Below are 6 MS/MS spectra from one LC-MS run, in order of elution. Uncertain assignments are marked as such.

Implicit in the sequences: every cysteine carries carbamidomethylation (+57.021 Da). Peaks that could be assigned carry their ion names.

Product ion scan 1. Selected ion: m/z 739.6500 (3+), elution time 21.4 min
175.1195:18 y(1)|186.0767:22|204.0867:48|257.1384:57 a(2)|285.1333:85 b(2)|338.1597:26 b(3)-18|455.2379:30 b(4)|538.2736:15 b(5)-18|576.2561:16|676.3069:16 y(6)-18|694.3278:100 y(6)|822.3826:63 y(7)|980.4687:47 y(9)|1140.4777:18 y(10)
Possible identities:
  HFAVTCTGSDCGTQGSSCKR via the M+1 peak	90%
Calculated mass: 2214.9205 Da | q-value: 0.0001 | Species: Dreissena polymorpha | Observed mass: 2215.928 Da (M+1 peak)

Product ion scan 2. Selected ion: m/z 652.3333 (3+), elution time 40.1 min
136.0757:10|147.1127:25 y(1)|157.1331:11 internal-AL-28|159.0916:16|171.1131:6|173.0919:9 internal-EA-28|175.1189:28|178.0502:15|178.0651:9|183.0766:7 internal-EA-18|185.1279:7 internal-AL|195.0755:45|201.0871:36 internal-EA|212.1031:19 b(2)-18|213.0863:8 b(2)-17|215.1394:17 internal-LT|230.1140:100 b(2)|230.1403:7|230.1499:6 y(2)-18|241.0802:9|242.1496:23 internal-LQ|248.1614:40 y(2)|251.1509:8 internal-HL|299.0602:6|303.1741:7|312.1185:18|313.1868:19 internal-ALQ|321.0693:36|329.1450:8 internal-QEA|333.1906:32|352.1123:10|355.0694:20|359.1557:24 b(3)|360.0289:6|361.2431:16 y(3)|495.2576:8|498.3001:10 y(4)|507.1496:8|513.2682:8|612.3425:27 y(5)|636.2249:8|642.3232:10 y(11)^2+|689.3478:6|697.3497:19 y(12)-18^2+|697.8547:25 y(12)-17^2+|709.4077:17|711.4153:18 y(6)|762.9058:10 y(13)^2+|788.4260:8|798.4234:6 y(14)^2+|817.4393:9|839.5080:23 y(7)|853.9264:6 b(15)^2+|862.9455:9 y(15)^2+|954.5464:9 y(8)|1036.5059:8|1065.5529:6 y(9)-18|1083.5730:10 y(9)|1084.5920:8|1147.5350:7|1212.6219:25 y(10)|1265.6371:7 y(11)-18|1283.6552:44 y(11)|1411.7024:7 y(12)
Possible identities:
  TQEALQAEEDKVNHLTK via the M+1 peak	99%
Calculated mass: 1952.9803 Da | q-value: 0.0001 | Species: Dreissena polymorpha | Observed mass: 1953.978 Da (M+1 peak)

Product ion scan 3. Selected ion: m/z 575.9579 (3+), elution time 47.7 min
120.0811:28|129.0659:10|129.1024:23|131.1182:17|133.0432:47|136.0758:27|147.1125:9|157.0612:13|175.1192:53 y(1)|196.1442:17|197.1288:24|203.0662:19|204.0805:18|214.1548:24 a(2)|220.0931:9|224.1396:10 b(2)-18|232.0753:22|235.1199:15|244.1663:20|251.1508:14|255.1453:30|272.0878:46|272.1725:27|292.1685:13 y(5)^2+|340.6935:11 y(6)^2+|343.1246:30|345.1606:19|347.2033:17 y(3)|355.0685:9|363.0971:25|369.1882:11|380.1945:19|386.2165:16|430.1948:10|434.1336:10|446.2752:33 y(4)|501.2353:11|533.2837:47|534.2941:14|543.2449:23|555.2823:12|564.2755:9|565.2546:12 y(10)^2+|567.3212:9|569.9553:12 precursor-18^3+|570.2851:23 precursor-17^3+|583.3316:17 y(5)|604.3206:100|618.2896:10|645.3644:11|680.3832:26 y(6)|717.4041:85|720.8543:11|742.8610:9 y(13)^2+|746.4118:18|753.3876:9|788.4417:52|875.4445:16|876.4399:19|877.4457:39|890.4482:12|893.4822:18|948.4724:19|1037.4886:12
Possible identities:
  QLLIEPEGQPHVATR, carrying a calcium ion in place of two protons (+37.947 Da) at an undetermined site	90%
Observed mass: 1724.852 Da

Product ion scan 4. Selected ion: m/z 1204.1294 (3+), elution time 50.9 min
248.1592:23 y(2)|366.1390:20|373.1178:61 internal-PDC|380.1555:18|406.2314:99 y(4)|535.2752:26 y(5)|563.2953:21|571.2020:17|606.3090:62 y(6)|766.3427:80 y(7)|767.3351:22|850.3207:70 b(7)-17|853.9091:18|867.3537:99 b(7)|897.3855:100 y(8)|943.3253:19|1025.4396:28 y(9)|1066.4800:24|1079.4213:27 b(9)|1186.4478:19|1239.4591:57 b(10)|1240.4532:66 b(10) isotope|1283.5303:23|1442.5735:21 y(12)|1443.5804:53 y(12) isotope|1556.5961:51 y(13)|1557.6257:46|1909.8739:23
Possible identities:
  KFMCDANPDCPDQ[+0.9840]DDELNCEQQMCAEGTTK via the M+2 peak	40%
  KFMCDANPDCPDQDDELNCEQQMCAEGTTK via the M+3 peak	25%
  KFMCDANPDCPDQDDELN[+0.9840]CEQQMCAEGTTK via the M+2 peak	15%
  KFMCDANPDCPDQDDELNCEQ[+0.9840]QMCAEGTTK via the M+2 peak	10%
Either deamidation, or the instrument picked a heavier isotope.
Species: Dreissena polymorpha | Observed mass: 3609.366 Da (M+2 peak)

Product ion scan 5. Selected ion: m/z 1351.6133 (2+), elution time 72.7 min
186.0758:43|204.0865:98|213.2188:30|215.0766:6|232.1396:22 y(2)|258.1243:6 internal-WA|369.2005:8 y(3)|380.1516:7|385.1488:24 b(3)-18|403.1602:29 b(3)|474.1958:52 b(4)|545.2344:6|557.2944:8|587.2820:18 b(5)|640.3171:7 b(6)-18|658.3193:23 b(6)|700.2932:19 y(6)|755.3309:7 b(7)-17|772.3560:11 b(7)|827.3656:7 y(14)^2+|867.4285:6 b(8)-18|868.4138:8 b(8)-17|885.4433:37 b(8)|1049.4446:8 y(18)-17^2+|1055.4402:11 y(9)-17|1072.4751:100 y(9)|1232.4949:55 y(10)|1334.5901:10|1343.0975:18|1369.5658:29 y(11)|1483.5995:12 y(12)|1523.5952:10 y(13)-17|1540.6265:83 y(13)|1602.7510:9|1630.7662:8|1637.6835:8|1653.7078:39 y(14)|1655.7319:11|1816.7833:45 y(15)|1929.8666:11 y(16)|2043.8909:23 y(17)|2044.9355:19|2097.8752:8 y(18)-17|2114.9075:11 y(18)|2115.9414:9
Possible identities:
  DTWALANLYIGNHCPQFCNGHGR via the M+1 peak	99%
Calculated mass: 2700.2074 Da | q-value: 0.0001 | Species: Dreissena polymorpha | Observed mass: 2701.212 Da (M+1 peak)

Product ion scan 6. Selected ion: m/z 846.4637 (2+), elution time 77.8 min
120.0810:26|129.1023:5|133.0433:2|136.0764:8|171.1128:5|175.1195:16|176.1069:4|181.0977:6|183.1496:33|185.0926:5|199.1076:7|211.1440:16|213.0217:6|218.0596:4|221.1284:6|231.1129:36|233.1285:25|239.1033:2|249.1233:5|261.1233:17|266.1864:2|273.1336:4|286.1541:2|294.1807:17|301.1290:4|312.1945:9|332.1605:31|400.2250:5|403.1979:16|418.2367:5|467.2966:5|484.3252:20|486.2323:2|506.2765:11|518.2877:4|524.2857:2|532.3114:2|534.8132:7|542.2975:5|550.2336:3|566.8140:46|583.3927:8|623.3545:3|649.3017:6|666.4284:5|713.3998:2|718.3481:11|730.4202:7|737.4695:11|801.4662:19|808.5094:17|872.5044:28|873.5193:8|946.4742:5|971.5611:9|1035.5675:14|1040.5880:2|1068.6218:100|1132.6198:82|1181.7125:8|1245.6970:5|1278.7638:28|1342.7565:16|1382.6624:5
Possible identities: not identified
Observed mass: 1690.913 Da

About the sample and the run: The sample was obtained from Dreissena polymorpha. The sample was digested using trypsin. Analysis was carried out on Q Exactive HF.